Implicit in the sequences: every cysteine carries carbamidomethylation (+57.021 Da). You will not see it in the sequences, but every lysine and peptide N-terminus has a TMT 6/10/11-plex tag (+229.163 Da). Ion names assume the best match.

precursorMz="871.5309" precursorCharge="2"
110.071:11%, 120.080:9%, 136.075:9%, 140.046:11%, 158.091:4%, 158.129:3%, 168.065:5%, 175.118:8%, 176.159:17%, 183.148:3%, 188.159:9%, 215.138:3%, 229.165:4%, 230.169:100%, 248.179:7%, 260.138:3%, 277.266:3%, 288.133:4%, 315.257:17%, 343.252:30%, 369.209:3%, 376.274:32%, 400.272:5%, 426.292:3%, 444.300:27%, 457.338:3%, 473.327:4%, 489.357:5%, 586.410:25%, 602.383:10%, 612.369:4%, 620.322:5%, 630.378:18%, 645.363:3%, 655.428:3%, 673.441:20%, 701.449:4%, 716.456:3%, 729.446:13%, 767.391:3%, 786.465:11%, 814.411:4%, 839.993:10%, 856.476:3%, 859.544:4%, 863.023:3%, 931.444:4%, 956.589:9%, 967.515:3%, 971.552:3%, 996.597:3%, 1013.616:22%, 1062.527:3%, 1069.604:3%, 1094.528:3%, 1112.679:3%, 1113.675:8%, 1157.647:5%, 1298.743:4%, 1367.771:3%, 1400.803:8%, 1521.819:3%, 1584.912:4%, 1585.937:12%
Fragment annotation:
m/z 230.169: intact tag
m/z 260.138: int(TW-CO)
m/z 288.133: int(TW)
m/z 315.257: a1
m/z 343.252: b1
m/z 376.274: y1
m/z 426.292: b2-H2O
m/z 444.300: b2
m/z 489.357: y2
m/z 586.410: y3
m/z 602.383: a3
m/z 612.369: b3-H2O
m/z 630.378: b3
m/z 655.428: y4-H2O
m/z 673.441: y4
m/z 701.449: a4
m/z 729.446: b4
m/z 786.465: b5
m/z 859.544: y6
m/z 863.023: parent-NH3++
m/z 956.589: y7
m/z 1013.616: y8
m/z 1112.679: y9
Peptide: ITWVGPSVSPLK
Confidence: 0.99
Modified residues: only the fixed ones
Molecular formula: C77[13C]8H138N16[15N]2O20
Explained intensity: 63%
Bond coverage: 10 of 11
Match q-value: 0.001

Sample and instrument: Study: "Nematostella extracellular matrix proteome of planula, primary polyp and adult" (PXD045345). The biological source of the sample is Nematostella vectensis. Digest: trypsin. For these measurements the instrument was Q Exactive.